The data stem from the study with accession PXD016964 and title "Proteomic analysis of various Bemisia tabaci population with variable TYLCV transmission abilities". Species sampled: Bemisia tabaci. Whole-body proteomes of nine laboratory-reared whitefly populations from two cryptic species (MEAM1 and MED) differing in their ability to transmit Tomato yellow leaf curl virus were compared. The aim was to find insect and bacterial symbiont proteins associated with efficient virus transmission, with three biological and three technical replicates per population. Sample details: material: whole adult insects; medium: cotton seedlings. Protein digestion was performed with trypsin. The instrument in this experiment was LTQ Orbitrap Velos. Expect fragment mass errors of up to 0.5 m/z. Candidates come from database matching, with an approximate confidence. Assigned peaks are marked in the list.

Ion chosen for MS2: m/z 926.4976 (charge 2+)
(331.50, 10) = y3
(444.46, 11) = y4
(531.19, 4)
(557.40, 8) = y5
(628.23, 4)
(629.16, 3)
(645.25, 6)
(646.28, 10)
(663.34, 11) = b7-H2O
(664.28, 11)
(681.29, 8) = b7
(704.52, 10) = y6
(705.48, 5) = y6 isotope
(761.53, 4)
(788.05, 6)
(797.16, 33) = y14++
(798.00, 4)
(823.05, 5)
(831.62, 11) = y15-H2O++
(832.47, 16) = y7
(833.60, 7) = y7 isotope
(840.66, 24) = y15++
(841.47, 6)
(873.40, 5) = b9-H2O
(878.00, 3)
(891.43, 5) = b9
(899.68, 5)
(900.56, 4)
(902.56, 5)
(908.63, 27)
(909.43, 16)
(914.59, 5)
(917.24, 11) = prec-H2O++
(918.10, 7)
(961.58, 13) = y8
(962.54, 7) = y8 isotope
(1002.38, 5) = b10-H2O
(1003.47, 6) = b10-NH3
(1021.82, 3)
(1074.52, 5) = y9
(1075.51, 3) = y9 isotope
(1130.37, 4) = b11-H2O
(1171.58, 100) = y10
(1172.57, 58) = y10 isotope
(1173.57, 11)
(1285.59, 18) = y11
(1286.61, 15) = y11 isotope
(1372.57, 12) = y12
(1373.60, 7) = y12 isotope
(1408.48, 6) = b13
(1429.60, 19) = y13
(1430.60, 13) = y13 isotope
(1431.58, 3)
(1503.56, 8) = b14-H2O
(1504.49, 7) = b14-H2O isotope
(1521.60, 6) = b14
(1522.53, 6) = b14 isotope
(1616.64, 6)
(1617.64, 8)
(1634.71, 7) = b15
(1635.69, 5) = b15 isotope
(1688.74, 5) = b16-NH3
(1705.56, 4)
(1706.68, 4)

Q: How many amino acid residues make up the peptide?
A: 17 amino acid residues.

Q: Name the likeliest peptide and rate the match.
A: ATSYGSNPLEQFLLLAK
Assignment confidence: firm, 99%
Close rivals: none found

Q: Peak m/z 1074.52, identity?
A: m/z 1074.52 is y9: the last 9 residues (LEQFLLLAK), charge 1+.

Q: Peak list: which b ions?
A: b7, b9, b13, b14 and b15.

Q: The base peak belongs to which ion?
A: m/z 1171.58 is identified as y10, representing the last 10 residues (PLEQFLLLAK), charge 1+.